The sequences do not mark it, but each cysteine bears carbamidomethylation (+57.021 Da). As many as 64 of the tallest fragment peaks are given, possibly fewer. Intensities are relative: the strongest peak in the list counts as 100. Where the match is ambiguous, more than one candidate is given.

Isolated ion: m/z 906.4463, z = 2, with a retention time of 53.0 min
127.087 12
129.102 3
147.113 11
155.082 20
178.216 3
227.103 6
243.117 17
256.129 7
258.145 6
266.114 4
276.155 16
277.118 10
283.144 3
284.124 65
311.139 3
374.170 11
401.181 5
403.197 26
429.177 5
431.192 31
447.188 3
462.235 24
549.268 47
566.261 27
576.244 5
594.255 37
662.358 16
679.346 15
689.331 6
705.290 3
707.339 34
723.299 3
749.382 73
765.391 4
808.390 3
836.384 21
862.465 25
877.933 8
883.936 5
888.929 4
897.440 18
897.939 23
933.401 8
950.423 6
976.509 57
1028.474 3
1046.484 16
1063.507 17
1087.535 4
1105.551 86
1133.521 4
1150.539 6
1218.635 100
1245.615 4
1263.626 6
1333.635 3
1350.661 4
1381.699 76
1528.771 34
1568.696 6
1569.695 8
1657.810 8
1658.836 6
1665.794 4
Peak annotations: y10 1218.64, y9 1105.55, y11 1381.70, y6 749.38, b3 284.12, y8 976.51, y4 549.27, b5 594.26, y12 1528.77, b6 707.34, b4 431.19, a5 566.26, a4 403.20, y7 862.47, y3 462.24, precursor-NH3(2+) 897.94, b7 836.38, b2 155.08, precursor-H2O(2+) 897.44, b9 1063.51, b9-NH3 1046.48, y2 276.16, a6 679.35, a2 127.09, y1 147.11, internal PEF 374.17, internal EF 277.12, y14(2+) 877.93, y13 1657.81, b8-NH3 933.40, a3 256.13, b11 1263.63, internal PE 227.10, b10 1150.54, y2-H2O 258.15, b8 950.42, b6-H2O 689.33, b5-H2O 576.24, b3-H2O 266.11, y9-H2O 1087.54, b11-H2O 1245.62, b10-NH3 1133.52, b12 1350.66, internal FY-CO 283.14, internal FY 311.14, y1-H2O 129.10, b12-NH3 1333.64, a7 808.39
Best match: GPEFYLENISLSWEK, probability 99%
Monoisotopic mass: 1810.8778 Da; Precursor mass error: +0.2 ppm; Explained intensity: 92%; Observed mass: 1810.878 Da

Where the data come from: Conditions of this sample: run type: standard. The method of fragmentation was HCD. The sample consists of synthetic peptides.